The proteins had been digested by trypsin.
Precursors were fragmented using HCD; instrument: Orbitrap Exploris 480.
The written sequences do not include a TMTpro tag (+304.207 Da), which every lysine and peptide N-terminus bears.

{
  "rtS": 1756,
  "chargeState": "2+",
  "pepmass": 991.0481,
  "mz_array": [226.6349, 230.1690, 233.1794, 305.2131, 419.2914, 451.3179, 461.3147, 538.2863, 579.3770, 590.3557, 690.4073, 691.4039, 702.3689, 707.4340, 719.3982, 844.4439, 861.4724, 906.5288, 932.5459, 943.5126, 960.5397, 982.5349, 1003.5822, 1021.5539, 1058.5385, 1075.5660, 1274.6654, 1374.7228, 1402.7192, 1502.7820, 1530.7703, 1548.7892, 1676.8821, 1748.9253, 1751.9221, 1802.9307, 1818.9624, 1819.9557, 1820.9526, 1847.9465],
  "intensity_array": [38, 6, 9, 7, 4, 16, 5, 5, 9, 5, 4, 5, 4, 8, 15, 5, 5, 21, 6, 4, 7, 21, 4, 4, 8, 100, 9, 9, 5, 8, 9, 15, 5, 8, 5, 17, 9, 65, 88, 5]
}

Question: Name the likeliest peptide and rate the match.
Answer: REEAAVDAQQQK [confident]

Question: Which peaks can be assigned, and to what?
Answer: 451.3179 [y1]; 579.3770 [y2]; 707.4340 [y3]; 906.5288 [y5]; 1021.5539 [y6]; 461.3147 [b1]; 590.3557 [b2]; 719.3982 [b3]; 861.4724 [b5]; 960.5397 [b6]; 1075.5660 [b7]; 538.2863 [b7++]; 1274.6654 [b9]; 1402.7192 [b10]; 1530.7703 [b11]; 690.4073 [y3-NH3]; 1374.7228 [y10-NH3]; 1502.7820 [y11-H2O]; 702.3689 [b3-NH3]; 844.4439 [b5-NH3]; 943.5126 [b6-NH3]; 1058.5385 [b7-NH3]; 691.4039 [a3]; 932.5459 [a6]; 982.5349 [parent-NH3++]; 305.2131 [tag ion]